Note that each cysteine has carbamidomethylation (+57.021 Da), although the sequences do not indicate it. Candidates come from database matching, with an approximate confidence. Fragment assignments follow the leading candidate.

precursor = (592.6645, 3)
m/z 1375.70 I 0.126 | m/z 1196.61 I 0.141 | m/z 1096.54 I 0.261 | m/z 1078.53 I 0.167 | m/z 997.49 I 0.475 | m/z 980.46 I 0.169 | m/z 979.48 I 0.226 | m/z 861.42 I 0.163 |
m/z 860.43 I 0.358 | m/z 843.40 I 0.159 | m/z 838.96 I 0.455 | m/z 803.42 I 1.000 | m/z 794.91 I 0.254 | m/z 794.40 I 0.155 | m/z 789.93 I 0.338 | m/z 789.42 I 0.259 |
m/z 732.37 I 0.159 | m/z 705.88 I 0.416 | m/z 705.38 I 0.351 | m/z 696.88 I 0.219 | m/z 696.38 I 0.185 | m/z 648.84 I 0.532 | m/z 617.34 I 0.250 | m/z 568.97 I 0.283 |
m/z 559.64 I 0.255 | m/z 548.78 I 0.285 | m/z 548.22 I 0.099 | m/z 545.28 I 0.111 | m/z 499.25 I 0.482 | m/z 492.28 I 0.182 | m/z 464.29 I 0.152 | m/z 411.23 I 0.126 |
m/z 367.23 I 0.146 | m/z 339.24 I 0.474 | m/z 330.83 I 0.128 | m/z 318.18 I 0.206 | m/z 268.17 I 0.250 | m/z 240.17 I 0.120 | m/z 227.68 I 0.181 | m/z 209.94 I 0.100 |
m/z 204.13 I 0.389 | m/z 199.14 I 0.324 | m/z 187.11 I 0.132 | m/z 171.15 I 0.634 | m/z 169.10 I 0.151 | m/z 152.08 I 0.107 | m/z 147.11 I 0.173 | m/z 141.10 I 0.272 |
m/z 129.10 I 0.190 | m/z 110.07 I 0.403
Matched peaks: 110.07 -> immonium H, 129.10 -> y1-H2O, 141.10 -> int VS(-h2o)-CO, 147.11 -> y1, 169.10 -> int VS(-h2o), 171.15 -> a2, 187.11 -> y2-NH3, 199.14 -> b2, 204.13 -> y2, 240.17 -> a3, 268.17 -> b3, 318.18 -> y3, 339.24 -> a4, 367.23 -> b4, 499.25 -> y8^2, 548.78 -> y9^2, 559.64 -> y15^3, 617.34 -> y5, 648.84 -> y11^2, 696.38 -> y12-H2O^2, 696.88 -> y12-H2O^2 13C, 705.38 -> y12^2, 705.88 -> y12^2 13C, 732.37 -> y6, 789.42 -> y14^2, 838.96 -> y15^2, 843.40 -> y7-NH3, 860.43 -> y7, 979.48 -> y8-H2O, 980.46 -> y8-NH3, 997.49 -> y8, 1078.53 -> y9-H2O, 1096.54 -> y9
Proposed peptide: VVS(-h2o)VLTVVHQDWLNGK, fairly confident, 85%
PTMs: dehydration on S3; Precursor error: -0.7 ppm; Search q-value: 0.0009; Protein match: Immunoglobulin heavy constant gamma 2 (IGHG2, P01859); Position in protein: 181-196; Residues the ladder does not order: T6-V7, W12-L13

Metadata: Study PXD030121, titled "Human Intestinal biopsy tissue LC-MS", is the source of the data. Organism(s): Homo sapiens. The sample: material: colon biopsy tissue; clinical group: severe ulcerative colitis; treatment: none (no infliximab history). Digestion was done with trypsin. Instrument: Orbitrap Exploris 480; fragmentation: HCD.